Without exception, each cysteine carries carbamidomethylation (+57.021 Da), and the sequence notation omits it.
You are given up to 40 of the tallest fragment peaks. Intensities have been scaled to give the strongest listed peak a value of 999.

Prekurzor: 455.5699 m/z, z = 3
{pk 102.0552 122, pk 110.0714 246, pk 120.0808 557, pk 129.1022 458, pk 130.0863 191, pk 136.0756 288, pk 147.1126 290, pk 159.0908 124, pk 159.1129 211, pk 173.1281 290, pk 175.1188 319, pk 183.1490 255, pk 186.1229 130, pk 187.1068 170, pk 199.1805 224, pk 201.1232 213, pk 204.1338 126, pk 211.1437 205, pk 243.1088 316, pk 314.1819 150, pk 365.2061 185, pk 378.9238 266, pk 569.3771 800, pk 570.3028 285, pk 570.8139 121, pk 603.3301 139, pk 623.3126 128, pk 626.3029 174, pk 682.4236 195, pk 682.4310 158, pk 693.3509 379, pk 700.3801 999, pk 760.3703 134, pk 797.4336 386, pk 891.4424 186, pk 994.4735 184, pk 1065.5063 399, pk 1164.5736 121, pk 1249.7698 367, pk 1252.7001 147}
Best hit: LSVASFHNTGFGK (0.99)
Chemical formula: C62H93N17O18; Theoretical neutral mass: 1363.6884 Da; Precursor mass error: -0.4 ppm; Matched intensity: 36%; Bond coverage: 8 of 12; Neutral mass: 1363.688 Da
Annotated peaks: 110.07 is imm(H); 120.08 is imm(F); 129.10 is y1-H2O; 130.09 is y1-NH3; 147.11 is y1; 173.13 is a2; 186.12 is y2-H2O; 187.11 is y2-NH3; 201.12 is b2; 204.13 is y2; 623.31 is y6; 626.30 is y12^2; 760.37 is y7; 994.47 is y9; 1065.51 is y10; 1164.57 is y11

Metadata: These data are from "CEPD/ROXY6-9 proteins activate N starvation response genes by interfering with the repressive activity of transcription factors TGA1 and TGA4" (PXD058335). The specimen is from Arabidopsis thaliana. Conditions of this sample: strain: Col-0; material: root; treatment: biotin 150 µM, 1 h; extract: streptavidin pull-down of biotinylated proteins. Proteolytic enzyme: trypsin. The measurements were made on Q Exactive HF. Processing: isotope clusters collapsed and converted to charge 1; other peaks left as measured.